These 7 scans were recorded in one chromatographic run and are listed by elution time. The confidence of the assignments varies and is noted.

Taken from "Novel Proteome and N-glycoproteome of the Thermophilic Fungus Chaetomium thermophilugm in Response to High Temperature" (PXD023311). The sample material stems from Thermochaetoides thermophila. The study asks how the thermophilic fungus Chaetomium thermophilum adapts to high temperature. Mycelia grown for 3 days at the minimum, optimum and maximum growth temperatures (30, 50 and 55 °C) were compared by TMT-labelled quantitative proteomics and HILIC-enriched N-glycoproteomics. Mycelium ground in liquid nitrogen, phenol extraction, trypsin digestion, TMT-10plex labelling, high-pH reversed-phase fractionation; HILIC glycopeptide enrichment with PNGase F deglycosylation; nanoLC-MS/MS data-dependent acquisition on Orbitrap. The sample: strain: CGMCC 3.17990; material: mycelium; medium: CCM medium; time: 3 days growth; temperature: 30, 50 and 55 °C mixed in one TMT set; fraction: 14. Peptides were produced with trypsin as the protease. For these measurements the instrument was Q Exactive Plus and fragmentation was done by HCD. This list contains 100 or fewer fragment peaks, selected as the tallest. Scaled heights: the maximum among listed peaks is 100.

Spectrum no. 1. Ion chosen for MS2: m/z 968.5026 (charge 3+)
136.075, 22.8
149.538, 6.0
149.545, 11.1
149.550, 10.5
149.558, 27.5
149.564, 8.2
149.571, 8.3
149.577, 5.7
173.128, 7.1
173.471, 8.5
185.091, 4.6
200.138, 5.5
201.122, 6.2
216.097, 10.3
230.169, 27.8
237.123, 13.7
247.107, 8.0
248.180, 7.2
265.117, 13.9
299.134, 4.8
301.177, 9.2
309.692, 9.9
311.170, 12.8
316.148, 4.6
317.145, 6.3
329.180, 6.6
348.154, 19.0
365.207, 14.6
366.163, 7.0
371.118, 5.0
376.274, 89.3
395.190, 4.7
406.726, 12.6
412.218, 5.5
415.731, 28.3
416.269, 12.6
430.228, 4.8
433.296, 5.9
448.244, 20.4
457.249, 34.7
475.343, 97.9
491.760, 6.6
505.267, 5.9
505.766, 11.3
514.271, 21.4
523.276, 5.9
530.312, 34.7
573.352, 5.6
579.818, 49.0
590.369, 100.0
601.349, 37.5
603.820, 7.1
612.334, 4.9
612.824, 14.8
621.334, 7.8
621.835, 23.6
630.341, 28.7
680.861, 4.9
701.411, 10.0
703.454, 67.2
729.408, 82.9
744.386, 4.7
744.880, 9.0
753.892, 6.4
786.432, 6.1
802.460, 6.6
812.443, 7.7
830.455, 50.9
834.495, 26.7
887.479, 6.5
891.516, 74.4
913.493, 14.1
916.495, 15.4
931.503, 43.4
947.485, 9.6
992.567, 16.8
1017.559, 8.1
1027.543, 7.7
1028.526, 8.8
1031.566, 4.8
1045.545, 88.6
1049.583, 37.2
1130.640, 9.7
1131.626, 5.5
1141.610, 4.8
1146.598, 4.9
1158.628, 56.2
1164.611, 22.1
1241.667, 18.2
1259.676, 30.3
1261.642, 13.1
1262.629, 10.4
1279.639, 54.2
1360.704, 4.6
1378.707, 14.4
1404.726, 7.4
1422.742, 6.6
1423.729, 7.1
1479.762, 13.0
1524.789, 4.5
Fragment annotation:
y(1) 376.27
y(2) 475.34
y(3) 590.37
y(4) 703.45
y(5) 834.50
y(6) 891.52
y(7) 992.57
y(8) 1049.58
y(9) 1164.61
y(10) 1279.64
y(11) 1378.71
y(12) 1479.76
b(2) 416.27
b(3) 530.31
b(4) 601.35
b(5) 729.41
b(6) 830.46
b(7) 931.50
b(8) 1045.55
b(9) 1158.63
b(10) 1259.68
b(11) 1422.74
y(8)-H2O 1031.57
y(9)-H2O 1146.60
y(11)-H2O 1360.70
b(6)-H2O 812.44
b(7)-H2O 913.49
b(8)-H2O 1027.54
b(8)-NH3 1028.53
b(9)-NH3 1141.61
b(10)-H2O 1241.67
b(11)-H2O 1404.73
a(4) 573.35
a(5) 701.41
a(6) 802.46
a(9) 1130.64
int TV-CO 173.13
int TV 201.12
int TN 216.10
int TY-CO 237.12
int TY-H2O 247.11
int TY 265.12
int TTN-H2O 299.13
int TNI-H2O 311.17
int TVD 316.15
int TTN 317.15
int TNI 329.18
int TYT-H2O 348.15
int TYT 366.16
int TTNI 430.23
immonium Y 136.08
whole tag 230.17
Shortlist:
- [TMT6plex]-SVNAQTTNITYTVDDGTGMIDVK[TMT6plex] with an M+2 precursor (0.99)
Elemental formula: C118[13C]8H207N29[15N]2O44S
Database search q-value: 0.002
Protein match: Uncharacterized protein (CTHT_0033440, G0S5S4)
Protein positions: 78-100
Organism: Chaetomium thermophilum

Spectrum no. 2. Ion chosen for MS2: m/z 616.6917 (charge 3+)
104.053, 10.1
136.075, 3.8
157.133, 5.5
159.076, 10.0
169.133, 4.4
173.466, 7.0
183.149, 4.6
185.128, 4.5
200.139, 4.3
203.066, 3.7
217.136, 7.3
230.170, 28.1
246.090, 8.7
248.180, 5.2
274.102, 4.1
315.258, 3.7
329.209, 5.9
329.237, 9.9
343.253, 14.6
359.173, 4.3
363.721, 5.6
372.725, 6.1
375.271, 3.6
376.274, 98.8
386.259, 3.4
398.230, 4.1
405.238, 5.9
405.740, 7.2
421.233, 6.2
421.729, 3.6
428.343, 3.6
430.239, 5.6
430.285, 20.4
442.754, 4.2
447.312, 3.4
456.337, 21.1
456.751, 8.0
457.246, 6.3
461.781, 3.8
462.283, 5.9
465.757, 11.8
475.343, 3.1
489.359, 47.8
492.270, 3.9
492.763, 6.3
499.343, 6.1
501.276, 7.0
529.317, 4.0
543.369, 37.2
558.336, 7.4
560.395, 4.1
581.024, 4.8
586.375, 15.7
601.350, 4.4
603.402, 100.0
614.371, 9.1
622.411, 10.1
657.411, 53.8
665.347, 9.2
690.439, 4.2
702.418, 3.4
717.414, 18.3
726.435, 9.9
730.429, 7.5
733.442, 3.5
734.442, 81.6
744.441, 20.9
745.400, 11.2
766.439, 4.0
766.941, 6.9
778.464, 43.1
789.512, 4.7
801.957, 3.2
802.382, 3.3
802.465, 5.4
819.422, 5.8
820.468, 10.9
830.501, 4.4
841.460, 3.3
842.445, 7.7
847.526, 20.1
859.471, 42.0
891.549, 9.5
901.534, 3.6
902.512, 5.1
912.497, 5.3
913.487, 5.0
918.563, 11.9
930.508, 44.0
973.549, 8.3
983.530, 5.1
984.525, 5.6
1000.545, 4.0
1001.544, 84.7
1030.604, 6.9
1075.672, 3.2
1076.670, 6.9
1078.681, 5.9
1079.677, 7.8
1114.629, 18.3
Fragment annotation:
y(1) 376.27
y(2) 489.36
y(3) 603.40
y(4) 734.44
y(5) 847.53
y(6) 918.56
b(1) 329.24
b(2) 430.29
b(3) 543.37
b(4) 657.41
b(5) 744.44
b(6) 859.47
b(7) 930.51
b(8) 1001.54
b(9) 1114.63
y(3)-NH3 586.38
y(4)-NH3 717.41
y(5)-NH3 830.50
y(6)-NH3 901.53
b(5)-H2O 726.44
b(6)-H2O 841.46
b(6)-NH3 842.45
b(7)-H2O 912.50
b(7)-NH3 913.49
b(8)-H2O 983.53
b(8)-NH3 984.53
a(7) 902.51
a(8) 973.55
int AL-CO 157.13
int AL 185.13
int SN[Deamidated] 203.07
int MN 246.09
int SN[Deamidated]A 274.10
int LMN 359.17
immonium M 104.05
whole tag 230.17
Shortlist:
- [TMT6plex]-VTLNSN[Deamidated]AALMNIK[TMT6plex] (0.99)
Elemental formula: C75[13C]8H144N18[15N]2O24S
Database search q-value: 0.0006
Protein match: peptidylprolyl isomerase (CTHT_0046150, G0S9J9)
Protein positions: 280-292
Organism: Chaetomium thermophilum

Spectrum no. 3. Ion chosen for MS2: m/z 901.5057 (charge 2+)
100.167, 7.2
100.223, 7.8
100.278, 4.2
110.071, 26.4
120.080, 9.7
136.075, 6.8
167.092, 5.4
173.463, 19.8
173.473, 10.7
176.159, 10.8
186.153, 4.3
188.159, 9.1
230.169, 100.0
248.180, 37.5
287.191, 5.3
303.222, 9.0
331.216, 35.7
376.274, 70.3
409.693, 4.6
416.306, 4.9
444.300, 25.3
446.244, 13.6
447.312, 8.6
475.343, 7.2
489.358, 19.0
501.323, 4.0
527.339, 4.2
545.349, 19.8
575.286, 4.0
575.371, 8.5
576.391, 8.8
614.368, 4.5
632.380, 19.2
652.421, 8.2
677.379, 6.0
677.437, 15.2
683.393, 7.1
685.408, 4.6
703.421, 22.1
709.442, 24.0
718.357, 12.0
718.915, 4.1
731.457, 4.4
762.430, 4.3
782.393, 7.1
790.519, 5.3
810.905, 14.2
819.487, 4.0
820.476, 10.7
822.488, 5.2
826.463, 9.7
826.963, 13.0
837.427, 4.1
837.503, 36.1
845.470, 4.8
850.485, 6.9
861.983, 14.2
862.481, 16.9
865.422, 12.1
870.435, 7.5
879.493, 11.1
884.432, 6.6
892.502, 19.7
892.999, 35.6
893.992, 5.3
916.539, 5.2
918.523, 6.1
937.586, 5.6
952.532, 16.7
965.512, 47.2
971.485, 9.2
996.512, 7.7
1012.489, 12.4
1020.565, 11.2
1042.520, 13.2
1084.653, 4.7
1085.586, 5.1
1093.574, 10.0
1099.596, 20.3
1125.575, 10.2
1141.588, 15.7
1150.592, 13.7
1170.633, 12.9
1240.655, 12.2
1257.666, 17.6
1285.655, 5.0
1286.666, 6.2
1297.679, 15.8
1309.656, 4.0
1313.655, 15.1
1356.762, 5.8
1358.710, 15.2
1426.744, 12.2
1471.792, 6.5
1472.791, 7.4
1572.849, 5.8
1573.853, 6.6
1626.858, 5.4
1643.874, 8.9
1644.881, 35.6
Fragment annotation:
y(1) 376.27
y(2) 489.36
y(3) 652.42
y(4) 709.44
y(5) 837.50
y(6) 952.53
y(7) 1099.60
y(8) 1170.63
y(9) 1257.67
y(10) 1358.71
y(11) 1471.79
b(1) 331.22
b(2) 444.30
b(3) 545.35
b(4) 632.38
b(5) 703.42
b(6) 850.49
b(7) 965.51
b(8) 1093.57
b(9) 1150.59
b(10) 1313.66
b(11) 1426.74
y(5)-NH3 820.48
b(3)-H2O 527.34
b(4)-H2O 614.37
b(5)-H2O 685.41
a(1) 303.22
a(2) 416.31
a(6) 822.49
a(10) 1285.66
precursor-H2O(2+) 892.50
precursor-NH3(2+) 893.00
immonium F 120.08
immonium Y 136.08
whole tag 230.17
a(10) 13C 1286.67
y(11) 13C 1472.79
Shortlist:
- [TMT6plex]-TLTSAFDQGYLK[TMT6plex] (0.99)
Elemental formula: C77[13C]8H134N16[15N]2O24
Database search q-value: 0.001
Protein match: cellulase (CTHT_0055880, G0SC45)
Protein positions: 149-160
Organism: Chaetomium thermophilum

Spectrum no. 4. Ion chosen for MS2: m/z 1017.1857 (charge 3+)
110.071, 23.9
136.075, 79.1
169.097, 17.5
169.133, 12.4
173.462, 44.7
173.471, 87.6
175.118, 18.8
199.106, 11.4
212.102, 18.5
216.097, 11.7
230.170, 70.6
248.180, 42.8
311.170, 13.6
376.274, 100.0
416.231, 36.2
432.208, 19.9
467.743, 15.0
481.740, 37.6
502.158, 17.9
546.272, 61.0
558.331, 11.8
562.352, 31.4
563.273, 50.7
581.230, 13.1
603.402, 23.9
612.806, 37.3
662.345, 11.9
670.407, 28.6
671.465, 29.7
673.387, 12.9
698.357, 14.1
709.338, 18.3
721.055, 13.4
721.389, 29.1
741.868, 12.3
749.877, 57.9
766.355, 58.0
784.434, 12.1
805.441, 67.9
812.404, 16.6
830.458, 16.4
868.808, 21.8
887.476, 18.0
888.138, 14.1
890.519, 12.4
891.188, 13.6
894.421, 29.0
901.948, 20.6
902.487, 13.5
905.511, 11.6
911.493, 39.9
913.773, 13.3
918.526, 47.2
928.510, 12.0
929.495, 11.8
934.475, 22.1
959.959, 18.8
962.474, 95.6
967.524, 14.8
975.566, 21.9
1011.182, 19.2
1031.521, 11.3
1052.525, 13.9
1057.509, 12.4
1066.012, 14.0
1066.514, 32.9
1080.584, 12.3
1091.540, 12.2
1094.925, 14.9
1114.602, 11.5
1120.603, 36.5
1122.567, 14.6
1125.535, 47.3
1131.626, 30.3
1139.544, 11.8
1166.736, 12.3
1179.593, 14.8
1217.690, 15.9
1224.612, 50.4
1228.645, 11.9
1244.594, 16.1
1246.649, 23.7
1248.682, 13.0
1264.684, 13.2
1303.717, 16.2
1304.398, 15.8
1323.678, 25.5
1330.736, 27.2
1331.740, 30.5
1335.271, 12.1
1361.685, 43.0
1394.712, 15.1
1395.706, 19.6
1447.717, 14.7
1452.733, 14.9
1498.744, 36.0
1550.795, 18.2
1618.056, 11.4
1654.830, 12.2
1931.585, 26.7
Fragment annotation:
y(1) 376.27
y(2) 562.35
y(4) 805.44
y(5) 918.53
y(7) 1131.63
y(8) 1246.65
y(9) 1361.69
y(10) 1498.74
y(10)(2+) 749.88
y(12) 1654.83
b(4) 546.27
b(5) 709.34
b(6) 766.36
b(8) 962.47
b(9) 1125.54
b(10) 1224.61
b(11) 1323.68
b(12) 1394.71
b(14) 1550.80
b(16)(2+) 901.95
b(19)(2+) 1066.01
b(20)(2+) 1122.57
b(21)(2+) 1179.59
y(3)-H2O 673.39
y(7)-NH3 1114.60
y(8)-H2O 1228.65
b(19)-NH3(2+) 1057.51
a(8) 934.48
precursor-NH3(3+) 1011.18
int PVYVV 558.33
immonium H 110.07
immonium Y 136.08
whole tag 230.17
b(19)(2+) 13C 1066.51
b(12) 13C 1395.71
Shortlist:
- [TMT6plex]-SGGDYGPVYVVAGVHDDNVINEWK[TMT6plex] with an M+1 precursor (0.99)
Elemental formula: C132[13C]8H208N32[15N]2O42
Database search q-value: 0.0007
Protein match: ethanolamine-phosphate cytidylyltransferase (CTHT_0063050, G0SEA4)
Protein positions: 275-298
Organism: Chaetomium thermophilum

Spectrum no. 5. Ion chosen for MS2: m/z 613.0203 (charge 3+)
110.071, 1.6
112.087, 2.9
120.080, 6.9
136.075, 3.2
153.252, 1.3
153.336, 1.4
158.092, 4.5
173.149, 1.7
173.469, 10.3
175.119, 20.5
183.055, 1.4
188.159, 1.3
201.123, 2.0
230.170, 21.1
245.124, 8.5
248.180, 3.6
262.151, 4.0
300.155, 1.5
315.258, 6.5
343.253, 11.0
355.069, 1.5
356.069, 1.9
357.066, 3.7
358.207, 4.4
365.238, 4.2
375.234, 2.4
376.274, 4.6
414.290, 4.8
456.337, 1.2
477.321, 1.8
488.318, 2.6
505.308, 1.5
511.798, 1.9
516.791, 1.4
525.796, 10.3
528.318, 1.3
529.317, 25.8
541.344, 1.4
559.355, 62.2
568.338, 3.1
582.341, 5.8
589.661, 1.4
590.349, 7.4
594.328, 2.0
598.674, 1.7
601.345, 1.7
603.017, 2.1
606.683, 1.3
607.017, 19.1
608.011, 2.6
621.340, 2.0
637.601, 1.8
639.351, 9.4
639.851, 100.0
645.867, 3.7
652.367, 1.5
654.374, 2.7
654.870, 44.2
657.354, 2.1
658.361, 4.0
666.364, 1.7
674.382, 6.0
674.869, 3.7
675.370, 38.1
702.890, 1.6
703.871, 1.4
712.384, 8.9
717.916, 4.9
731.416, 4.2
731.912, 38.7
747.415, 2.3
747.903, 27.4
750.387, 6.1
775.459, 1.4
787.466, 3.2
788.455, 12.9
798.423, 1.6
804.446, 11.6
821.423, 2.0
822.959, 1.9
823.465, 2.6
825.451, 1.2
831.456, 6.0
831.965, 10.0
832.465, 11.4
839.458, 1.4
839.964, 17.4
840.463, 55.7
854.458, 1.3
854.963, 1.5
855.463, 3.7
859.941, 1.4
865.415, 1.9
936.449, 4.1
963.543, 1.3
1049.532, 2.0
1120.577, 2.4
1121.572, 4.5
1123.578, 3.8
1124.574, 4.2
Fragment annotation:
y(1) 175.12
y(2) 262.15
y(3) 375.23
y(4) 488.32
y(5) 559.36
y(6) 674.38
y(7) 787.47
y(13)(2+) 747.90
b(1) 343.25
b(7)(2+) 525.80
b(8)(2+) 582.34
b(9)(2+) 639.85
b(10)(2+) 675.37
b(11)(2+) 731.91
b(12)(2+) 788.46
b(13)(2+) 831.97
y(1)-NH3 158.09
y(2)-NH3 245.12
y(3)-NH3 358.21
y(5)-H2O 541.34
y(6)-NH3 657.35
b(7)-H2O(2+) 516.79
b(10)-H2O(2+) 666.36
b(13)-H2O(2+) 822.96
a(1) 315.26
precursor-H2O(3+) 607.02
int SL 201.12
int LDA 300.16
immonium H 110.07
immonium R-NH3 112.09
whole tag 230.17
b(13)-H2O(2+) 13C 823.47
b(13)(2+) 13C 832.47
Shortlist:
- [TMT6plex]-LH[Carbamidomethyl]QINASLDAILSR (0.65)

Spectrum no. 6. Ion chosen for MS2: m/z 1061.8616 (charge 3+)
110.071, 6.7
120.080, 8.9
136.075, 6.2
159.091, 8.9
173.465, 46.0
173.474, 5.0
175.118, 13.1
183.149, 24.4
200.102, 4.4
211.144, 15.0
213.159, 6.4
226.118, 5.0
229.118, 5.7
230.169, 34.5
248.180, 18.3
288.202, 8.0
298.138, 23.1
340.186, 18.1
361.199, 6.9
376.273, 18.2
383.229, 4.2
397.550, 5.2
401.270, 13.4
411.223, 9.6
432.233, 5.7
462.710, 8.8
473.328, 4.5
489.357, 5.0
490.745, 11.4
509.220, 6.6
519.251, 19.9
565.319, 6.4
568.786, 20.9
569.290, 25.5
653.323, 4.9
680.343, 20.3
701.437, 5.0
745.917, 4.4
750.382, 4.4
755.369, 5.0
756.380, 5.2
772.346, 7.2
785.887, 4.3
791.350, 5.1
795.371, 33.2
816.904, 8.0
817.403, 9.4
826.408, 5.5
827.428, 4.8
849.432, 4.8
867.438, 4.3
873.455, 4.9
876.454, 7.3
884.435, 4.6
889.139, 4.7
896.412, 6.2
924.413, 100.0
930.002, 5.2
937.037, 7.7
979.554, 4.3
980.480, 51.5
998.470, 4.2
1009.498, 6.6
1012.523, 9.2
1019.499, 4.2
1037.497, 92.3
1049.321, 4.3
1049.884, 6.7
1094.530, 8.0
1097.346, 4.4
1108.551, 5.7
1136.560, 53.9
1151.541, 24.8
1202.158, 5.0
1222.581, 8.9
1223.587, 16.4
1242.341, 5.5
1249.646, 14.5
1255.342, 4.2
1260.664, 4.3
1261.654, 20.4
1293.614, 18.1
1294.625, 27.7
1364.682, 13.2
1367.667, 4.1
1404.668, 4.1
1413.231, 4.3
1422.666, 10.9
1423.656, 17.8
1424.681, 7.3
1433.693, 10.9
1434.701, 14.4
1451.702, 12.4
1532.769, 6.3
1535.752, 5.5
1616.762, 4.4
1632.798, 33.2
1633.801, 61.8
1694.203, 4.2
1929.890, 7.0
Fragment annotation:
y(1) 175.12
y(2) 361.20
y(3) 432.23
y(4) 569.29
y(5) 755.37
y(6) 826.41
y(8) 980.48
y(8)(2+) 490.75
y(9) 1094.53
y(10) 1151.54
y(11) 1222.58
y(12) 1293.61
y(13) 1422.67
y(14) 1535.75
y(15) 1632.80
y(15)(2+) 816.90
y(26)(2+) 1433.69
b(3) 565.32
b(4) 680.34
b(5) 795.37
b(6) 924.41
b(7) 1037.50
b(8) 1136.56
b(9) 1249.65
b(10) 1364.68
b(11) 1451.70
y(13)-H2O 1404.67
y(26)-H2O(2+) 1424.68
b(7)-H2O 1019.50
b(12)-H2O 1532.77
b(24)-NH3(2+) 1367.67
a(6) 896.41
a(7) 1009.50
int PL-CO 183.15
int AAG 200.10
int PL 211.14
int LV 213.16
int PGA 226.12
int LD 229.12
int PLE 340.19
int PLEA 411.22
immonium H 110.07
immonium F 120.08
immonium W 159.09
whole tag 230.17
y(15)(2+) 13C 817.40
y(11) 13C 1223.59
y(12) 13C 1294.63
y(15) 13C 1633.80
Shortlist:
- [TMT6plex]-STFDDELVLDSVPLEAAGNPGAWHAWR with an M+1 precursor (0.99)
Elemental formula: C141[13C]4H213N36[15N]O44
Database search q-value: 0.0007
Protein match: Small conjugating protein ligase-like protein (CTHT_0033120, G0S5I9)
Protein positions: 229-255
Organism: Chaetomium thermophilum

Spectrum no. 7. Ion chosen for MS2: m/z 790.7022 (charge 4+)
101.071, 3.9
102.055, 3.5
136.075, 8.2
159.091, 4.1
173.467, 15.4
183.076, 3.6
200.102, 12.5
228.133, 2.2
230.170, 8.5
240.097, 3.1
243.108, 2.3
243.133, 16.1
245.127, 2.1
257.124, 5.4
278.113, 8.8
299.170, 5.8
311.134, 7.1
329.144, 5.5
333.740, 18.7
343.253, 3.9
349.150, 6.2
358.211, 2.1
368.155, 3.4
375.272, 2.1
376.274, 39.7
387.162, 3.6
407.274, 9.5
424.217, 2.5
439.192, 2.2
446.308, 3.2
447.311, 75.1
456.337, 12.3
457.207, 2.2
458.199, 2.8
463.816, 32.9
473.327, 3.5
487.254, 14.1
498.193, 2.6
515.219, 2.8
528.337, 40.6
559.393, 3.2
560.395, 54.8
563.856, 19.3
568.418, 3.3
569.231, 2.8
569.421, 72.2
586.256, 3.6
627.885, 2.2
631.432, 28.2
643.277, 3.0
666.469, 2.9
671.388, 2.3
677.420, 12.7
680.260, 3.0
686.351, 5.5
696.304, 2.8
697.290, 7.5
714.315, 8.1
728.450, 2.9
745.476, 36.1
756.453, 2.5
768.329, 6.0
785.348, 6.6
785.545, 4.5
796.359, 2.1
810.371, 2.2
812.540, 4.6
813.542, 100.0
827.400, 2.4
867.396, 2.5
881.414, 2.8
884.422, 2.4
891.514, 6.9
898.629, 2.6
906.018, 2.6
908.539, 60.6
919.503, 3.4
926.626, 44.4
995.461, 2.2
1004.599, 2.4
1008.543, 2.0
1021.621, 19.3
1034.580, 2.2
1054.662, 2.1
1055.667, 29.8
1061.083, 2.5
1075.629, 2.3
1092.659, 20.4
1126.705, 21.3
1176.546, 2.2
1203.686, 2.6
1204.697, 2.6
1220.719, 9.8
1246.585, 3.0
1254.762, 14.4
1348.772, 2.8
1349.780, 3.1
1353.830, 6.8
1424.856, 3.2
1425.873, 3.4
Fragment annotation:
y(1) 376.27
y(2) 447.31
y(3) 560.40
y(4) 631.43
y(5) 745.48
y(6) 908.54
y(7) 1021.62
y(8) 1092.66
y(9) 1220.72
y(10) 1348.77
b(1) 343.25
b(2) 456.34
b(3) 569.42
b(4) 666.47
b(5) 813.54
b(6) 926.63
b(7) 1055.67
b(8) 1126.71
b(9) 1254.76
b(10) 1353.83
b(11) 1424.86
y(5)-NH3 728.45
y(6)-NH3 891.51
y(7)-NH3 1004.60
y(8)-NH3 1075.63
y(9)-NH3 1203.69
y(17)-NH3(2+) 1008.54
a(5) 785.55
a(6) 898.63
int AQ 200.10
int QV 228.13
int NQ 243.11
int LE 243.13
int PF 245.13
int QQ 257.12
int YN 278.11
int AQV 299.17
int EAQ-H2O 311.13
int EAQ 329.14
int YNA 349.15
int LPF 358.21
int SGNQ 387.16
int PFLE 487.25
int PFLEAQ 686.35
immonium Q 101.07
immonium E 102.06
immonium Y 136.08
whole tag 230.17
y(9)-NH3 13C 1204.70
y(10) 13C 1349.78
Shortlist:
- [TMT6plex]-LLLPFLEAQVASGNQQQAIYNALAK[TMT6plex] with an M+1 precursor (0.95)
Elemental formula: C139[13C]8H238N34[15N]2O40
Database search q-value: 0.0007
Protein match: Clathrin heavy chain (CTHT_0072960, G0SHQ1)
Protein positions: 865-889
Organism: Chaetomium thermophilum